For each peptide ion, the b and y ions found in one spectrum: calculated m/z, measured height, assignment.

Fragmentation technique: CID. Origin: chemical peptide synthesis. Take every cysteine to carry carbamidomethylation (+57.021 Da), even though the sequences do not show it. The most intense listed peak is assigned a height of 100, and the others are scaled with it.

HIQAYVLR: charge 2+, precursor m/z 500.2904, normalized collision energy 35
175.119 (2) (y1)
251.150 (30) (b2)
387.271 (2) (y3)
431.761 (2) (y7²⁺)
450.246 (2) (b4)
550.335 (5) (y4)
613.309 (2) (b5)
621.372 (16) (y5)
712.378 (2) (b6)
749.430 (100) (y6)
825.462 (3) (b7)
862.515 (19) (y7)

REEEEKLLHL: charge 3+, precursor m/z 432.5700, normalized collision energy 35
132.102 (3) (y1)
269.161 (8) (y2)
286.151 (3) (b2)
312.216 (5) (y5²⁺)
376.737 (20) (y6²⁺)
382.245 (6) (y3)
415.194 (10) (b3)
441.258 (2) (y7²⁺)
457.733 (6) (b7²⁺)
495.329 (14) (y4)
505.779 (4) (y8²⁺)
514.275 (21) (b8²⁺)
544.236 (41) (b4)
582.804 (100) (b9²⁺)
623.424 (4) (y5)
673.279 (12) (b5)
801.374 (3) (b6)

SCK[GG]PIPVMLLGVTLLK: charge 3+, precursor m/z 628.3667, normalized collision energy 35
187.144 (1) (y3²⁺)
248.070 (2) (b2)
260.197 (8) (y2)
350.676 (1) (b5²⁺)
372.255 (3) (y7²⁺)
373.281 (13) (y3)
399.202 (2) (b6²⁺)
428.797 (4) (y8²⁺)
448.737 (12) (b7²⁺)
474.329 (20) (y4)
490.208 (11) (b3)
494.317 (8) (y9²⁺)
514.257 (27) (b8²⁺)
543.851 (2) (y10²⁺)
570.799 (100) (b9²⁺)
573.397 (23) (y5)
587.261 (5) (b4)
592.378 (18) (y11²⁺)
648.920 (1) (y12²⁺)
655.852 (10) (b11²⁺)
697.446 (8) (y13²⁺)
700.345 (29) (b5)
705.386 (15) (b12²⁺)
743.503 (37) (y7)
755.910 (10) (b13²⁺)
812.452 (12) (b14²⁺)
818.515 (8) (y14²⁺)
856.587 (13) (y8)
868.994 (32) (b15²⁺)
896.466 (7) (b7)
898.530 (2) (y15²⁺)
987.627 (7) (y9)
1027.506 (8) (b8)
1086.696 (1) (y10)
1140.590 (3) (b9)
1183.748 (2) (y11)

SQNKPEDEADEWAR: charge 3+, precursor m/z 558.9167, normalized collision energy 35
175.119 (2) (y1)
216.098 (11) (b2)
246.156 (7) (y2)
330.141 (1) (b3)
338.656 (5) (y5²⁺)
342.669 (2) (b6²⁺)
374.175 (5) (y6²⁺)
400.183 (4) (b7²⁺)
432.235 (25) (y3)
438.696 (4) (y7²⁺)
458.236 (10) (b4)
464.704 (12) (b8²⁺)
496.209 (3) (y8²⁺)
500.223 (20) (b9²⁺)
609.257 (8) (y10²⁺)
622.257 (9) (b11²⁺)
673.305 (11) (y11²⁺)
676.305 (44) (y5)
684.331 (5) (b6)
715.297 (5) (b12²⁺)
730.326 (100) (y12²⁺)
747.342 (19) (y6)
750.815 (4) (b13²⁺)
799.358 (4) (b7)
876.385 (4) (y7)
928.401 (4) (b8)
999.438 (3) (b9)
1217.507 (2) (y10)

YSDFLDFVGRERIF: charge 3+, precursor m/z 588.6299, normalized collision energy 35
251.103 (15) (b2)
366.130 (8) (b3)
389.222 (3) (y6²⁺)
438.756 (3) (y7²⁺)
512.290 (16) (y8²⁺)
513.198 (11) (b4)
569.804 (18) (y9²⁺)
626.282 (34) (b5)
699.880 (37) (y11²⁺)
741.309 (3) (b6)
757.394 (100) (y12²⁺)
800.910 (68) (y13²⁺)

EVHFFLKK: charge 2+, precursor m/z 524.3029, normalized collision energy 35
229.118 (4) (b2)
257.126 (5) (b4²⁺)
275.208 (7) (y2)
330.661 (1) (b5²⁺)
366.177 (19) (b3)
388.292 (8) (y3)
410.247 (100) (y6²⁺)
451.250 (8) (b7²⁺)
459.782 (39) (y7²⁺)
513.246 (9) (b4)
535.360 (23) (y4)
660.314 (7) (b5)
682.429 (47) (y5)
773.398 (28) (b6)
819.488 (21) (y6)
901.493 (36) (b7)
918.556 (2) (y7)

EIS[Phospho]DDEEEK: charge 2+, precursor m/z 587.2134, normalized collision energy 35
243.134 (16) (b2)
276.155 (100) (y2)
325.137 (3) (y5²⁺)
382.651 (12) (y6²⁺)
405.198 (73) (y3)
410.132 (25) (b3)
466.150 (59) (y7²⁺)
522.692 (38) (y8²⁺)
525.159 (38) (b4)
534.241 (85) (y4)
640.186 (5) (b5)
649.268 (94) (y5)
764.294 (36) (y6)
769.229 (3) (b6)
898.271 (10) (b7)
931.293 (100) (y7)
1027.314 (18) (b8)
1044.377 (9) (y8)

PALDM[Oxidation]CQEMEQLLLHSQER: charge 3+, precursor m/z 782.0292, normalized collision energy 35
260.130 (3) (y4²⁺)
282.181 (6) (b3)
304.162 (7) (y2)
328.659 (7) (y5²⁺)
385.201 (15) (y6²⁺)
397.208 (29) (b4)
432.220 (6) (y3)
441.743 (10) (y7²⁺)
498.285 (15) (y8²⁺)
519.252 (32) (y4)
544.244 (6) (b5)
562.315 (15) (y9²⁺)
626.836 (9) (y10²⁺)
656.311 (82) (y5)
692.356 (22) (y11²⁺)
704.274 (34) (b6)
756.877 (15) (y12²⁺)
769.395 (63) (y6)
820.907 (15) (y13²⁺)
832.333 (15) (b7)
882.479 (38) (y7)
900.922 (35) (y14²⁺)
913.418 (13) (b15²⁺)
956.934 (9) (b16²⁺)
961.375 (29) (b8)
974.440 (100) (y15²⁺)
995.563 (22) (y8)
1020.963 (9) (b17²⁺)
1031.953 (75) (y16²⁺)
1085.484 (13) (b18²⁺)
1088.495 (71) (y17²⁺)
1092.416 (29) (b9)
1123.622 (21) (y9)
1221.458 (9) (b10)
1252.664 (3) (y10)
1349.517 (10) (b11)
1383.705 (1) (y11)
1462.601 (6) (b12)
1575.685 (1) (b13)
1688.769 (3) (b14)

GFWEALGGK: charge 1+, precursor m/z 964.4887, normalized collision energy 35
374.240 (47) (y4)
391.176 (13) (b3)
445.277 (95) (y5)
520.219 (15) (b4)
574.320 (45) (y6)
591.256 (84) (b5)
704.340 (100) (b6)
760.399 (79) (y7)
761.362 (60) (b7)
818.383 (49) (b8)
907.467 (5) (y8)

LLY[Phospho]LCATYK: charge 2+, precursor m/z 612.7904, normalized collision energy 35
227.175 (11) (b2)
310.176 (4) (y2)
411.224 (6) (y3)
470.205 (26) (b3)
482.261 (7) (y4)
499.706 (1) (y7²⁺)
556.248 (39) (y8²⁺)
583.289 (8) (b4)
642.292 (19) (y5)
743.320 (3) (b5)
755.376 (26) (y6)
814.357 (2) (b6)
915.405 (2) (b7)
998.405 (100) (y7)
1078.468 (2) (b8)
1111.489 (6) (y8)

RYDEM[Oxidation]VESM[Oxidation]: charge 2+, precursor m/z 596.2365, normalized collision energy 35
253.085 (22) (y2)
382.128 (9) (y3)
405.676 (1) (b6²⁺)
435.199 (2) (b3)
470.197 (3) (b7²⁺)
481.196 (8) (y4)
513.714 (21) (b8²⁺)
564.241 (100) (b4)
628.232 (2) (y5)
711.277 (7) (b5)
810.345 (25) (b6)
939.388 (44) (b7)
1026.420 (18) (b8)